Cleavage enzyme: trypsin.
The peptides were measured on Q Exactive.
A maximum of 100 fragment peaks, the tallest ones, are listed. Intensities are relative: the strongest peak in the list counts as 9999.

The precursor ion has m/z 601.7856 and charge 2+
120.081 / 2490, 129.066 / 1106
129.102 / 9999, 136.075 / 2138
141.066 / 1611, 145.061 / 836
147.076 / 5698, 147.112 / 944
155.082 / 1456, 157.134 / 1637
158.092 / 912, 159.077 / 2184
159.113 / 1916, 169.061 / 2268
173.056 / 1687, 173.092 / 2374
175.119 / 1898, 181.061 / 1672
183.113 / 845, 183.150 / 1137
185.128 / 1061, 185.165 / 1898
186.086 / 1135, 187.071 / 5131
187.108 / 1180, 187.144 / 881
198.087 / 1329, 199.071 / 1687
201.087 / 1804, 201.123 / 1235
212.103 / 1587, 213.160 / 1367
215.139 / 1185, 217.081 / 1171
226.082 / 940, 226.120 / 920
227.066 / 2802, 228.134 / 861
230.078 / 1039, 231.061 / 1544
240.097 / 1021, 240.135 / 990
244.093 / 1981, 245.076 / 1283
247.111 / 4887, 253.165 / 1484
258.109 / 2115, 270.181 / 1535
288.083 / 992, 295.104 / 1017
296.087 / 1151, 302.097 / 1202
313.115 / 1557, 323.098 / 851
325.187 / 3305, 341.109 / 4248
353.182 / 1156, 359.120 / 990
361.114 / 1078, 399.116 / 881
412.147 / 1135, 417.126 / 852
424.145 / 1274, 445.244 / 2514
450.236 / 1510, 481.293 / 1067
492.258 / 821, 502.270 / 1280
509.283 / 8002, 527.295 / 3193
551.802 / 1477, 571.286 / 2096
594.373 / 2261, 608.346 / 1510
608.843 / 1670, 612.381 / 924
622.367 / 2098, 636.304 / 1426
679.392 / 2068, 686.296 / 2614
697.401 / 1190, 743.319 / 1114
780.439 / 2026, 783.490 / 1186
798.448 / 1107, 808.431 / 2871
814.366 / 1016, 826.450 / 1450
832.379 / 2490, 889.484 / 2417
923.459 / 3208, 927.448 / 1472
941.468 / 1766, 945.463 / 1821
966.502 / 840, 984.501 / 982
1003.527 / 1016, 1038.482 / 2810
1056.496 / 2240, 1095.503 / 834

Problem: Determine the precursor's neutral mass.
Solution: 1201.557 Da. Working: subtract the proton mass 1.00728 from the m/z, then multiply by 2.

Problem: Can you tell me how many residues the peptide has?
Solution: Residue count: 12.

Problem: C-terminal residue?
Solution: A, that is, alanine.

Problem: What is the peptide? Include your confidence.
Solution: EGAIRIGEDDGA
P(correct): 0.99

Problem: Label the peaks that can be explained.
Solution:
- y2, 147.076
- y8, 832.379
- y9, 945.463
- b2, 187.071
- b3, 258.109
- b5, 527.295
- b7, 697.401
- b8, 826.450
- b9, 941.468
- b10, 1056.496
- y2-H2O, 129.066
- y3-H2O, 244.093
- y4-H2O, 359.120
- y8-H2O, 814.366
- y9-H2O, 927.448
- b2-H2O, 169.061
- b3-H2O, 240.097
- b4-H2O, 353.182
- b5-H2O, 509.283
- b6-H2O, 622.367
- b7-H2O, 679.392
- b8-H2O, 808.431
- b9-H2O, 923.459
- b10-H2O, 1038.482
- b11-H2O, 1095.503
- a2, 159.077
- a8, 798.448
- int. DDG, 288.083
- int. GED, 302.097
- int. GEDD, 417.126

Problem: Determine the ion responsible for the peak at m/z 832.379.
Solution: Identity of m/z 832.379: y8 - the last 8 residues (RIGEDDGA), charge 1+.

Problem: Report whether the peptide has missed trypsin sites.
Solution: Cleavage did not occur after R5; the total is 1.

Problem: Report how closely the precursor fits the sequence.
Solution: That is an error of -0.7 ppm, since the calculated m/z is 601.7860.

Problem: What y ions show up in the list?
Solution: y2, y8 and y9.